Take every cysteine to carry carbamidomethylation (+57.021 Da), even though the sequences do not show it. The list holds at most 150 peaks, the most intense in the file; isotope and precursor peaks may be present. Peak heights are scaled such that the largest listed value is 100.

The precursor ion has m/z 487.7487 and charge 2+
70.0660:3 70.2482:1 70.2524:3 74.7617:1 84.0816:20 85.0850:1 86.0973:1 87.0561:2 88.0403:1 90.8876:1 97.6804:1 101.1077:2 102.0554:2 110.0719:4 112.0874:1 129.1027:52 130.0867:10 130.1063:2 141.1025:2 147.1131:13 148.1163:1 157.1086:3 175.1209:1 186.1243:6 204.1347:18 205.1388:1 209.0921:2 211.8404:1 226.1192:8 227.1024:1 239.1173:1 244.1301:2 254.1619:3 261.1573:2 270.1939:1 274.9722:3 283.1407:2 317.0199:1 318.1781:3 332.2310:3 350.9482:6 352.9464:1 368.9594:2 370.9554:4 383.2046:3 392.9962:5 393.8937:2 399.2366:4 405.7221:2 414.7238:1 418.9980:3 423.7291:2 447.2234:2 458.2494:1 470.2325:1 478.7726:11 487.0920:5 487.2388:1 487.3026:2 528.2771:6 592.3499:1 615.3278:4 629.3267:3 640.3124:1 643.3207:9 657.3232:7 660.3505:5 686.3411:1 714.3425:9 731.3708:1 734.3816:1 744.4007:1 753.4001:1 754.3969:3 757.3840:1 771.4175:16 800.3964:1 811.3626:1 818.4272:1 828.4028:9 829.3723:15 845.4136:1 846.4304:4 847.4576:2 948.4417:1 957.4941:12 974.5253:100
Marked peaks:
147.11,y1 +K
261.16,y2 +N
318.18,y3 +G
447.22,y4 +E
270.19,b2 +RL
399.24,b3 +E
528.28,b4 +E
657.32,b5 +E
714.34,b6 +G
129.10,y1-H2O
130.09,y1-NH3
244.13,y2-NH3
811.36,b7-NH3
629.33,a5
84.08,immonium K-NH3
86.10,immonium L/I
87.06,immonium N
101.11,immonium K
102.06,immonium E
112.09,immonium R-NH3
85.09,immonium K-NH3 M+1
130.11,y1-H2O M+1
148.12,y1 M+1
Possible peptides: {"RLEEEGNK": "very likely"}
PTMs: none; Precursor mass error: -0.0 ppm; Intensity explained: 32%; Backbone bonds with an ion: 6 of 7; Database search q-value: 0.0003

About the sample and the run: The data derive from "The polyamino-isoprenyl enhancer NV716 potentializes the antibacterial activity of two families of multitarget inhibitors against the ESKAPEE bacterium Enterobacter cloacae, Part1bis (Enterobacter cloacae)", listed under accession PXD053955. Sample organism: Enterobacter cloacae. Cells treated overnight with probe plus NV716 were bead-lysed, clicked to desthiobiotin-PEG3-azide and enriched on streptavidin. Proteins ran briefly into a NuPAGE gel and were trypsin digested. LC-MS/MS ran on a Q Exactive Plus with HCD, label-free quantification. Digestion of the proteins employed trypsin. Data acquired on Q Exactive Plus. Processing: isotope clusters collapsed and converted to charge 1; other peaks left as measured.